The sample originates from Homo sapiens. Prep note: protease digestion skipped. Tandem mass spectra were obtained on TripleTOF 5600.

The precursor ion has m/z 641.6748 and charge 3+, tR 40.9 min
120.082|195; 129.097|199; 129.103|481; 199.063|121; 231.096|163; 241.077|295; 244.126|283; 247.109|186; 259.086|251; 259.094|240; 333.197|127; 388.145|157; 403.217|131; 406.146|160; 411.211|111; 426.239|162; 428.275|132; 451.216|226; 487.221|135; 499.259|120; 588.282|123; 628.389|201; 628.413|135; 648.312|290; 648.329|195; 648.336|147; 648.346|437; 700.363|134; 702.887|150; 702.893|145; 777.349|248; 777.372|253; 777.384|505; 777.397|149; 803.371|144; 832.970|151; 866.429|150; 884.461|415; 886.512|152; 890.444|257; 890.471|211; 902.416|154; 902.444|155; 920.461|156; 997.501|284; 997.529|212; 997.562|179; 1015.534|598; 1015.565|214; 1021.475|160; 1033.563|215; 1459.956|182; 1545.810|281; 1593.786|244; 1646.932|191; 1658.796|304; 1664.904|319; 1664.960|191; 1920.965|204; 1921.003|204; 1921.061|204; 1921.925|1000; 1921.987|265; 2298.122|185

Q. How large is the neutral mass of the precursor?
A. 1922.003 Da, obtained as 3 × (m/z − 1.00728).

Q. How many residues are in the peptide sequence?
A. The peptide has 16 residues.

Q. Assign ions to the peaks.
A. immonium F (120.082), a2 (231.096), b2-H2O (241.077), b2 (259.094), y2 (333.197), b3-H2O (388.145), b3 (406.146), b5-H2O (588.282), y5 (648.336), y12(2+) (702.893), y6 (777.372), y14(2+) (832.970), y7 (890.471), b8-H2O (902.444), b8 (920.461), b9-H2O (1015.534), b9 (1033.563), y14-H2O (1646.932), y14 (1664.904)

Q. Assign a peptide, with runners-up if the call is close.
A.
  EEFLSKVSILESLDKW: 98%

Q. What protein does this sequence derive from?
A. cAMP-dependent protein kinase type I-alpha regulatory subunit (PRKAR1A, P10644), residues 247 to 262.

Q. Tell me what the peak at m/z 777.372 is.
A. mz=777.372; ion=y6; description=the last 6 residues (ESLDKW), charge 1+

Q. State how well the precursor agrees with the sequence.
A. Theoretical m/z = 641.6752, thus error = -0.6 ppm.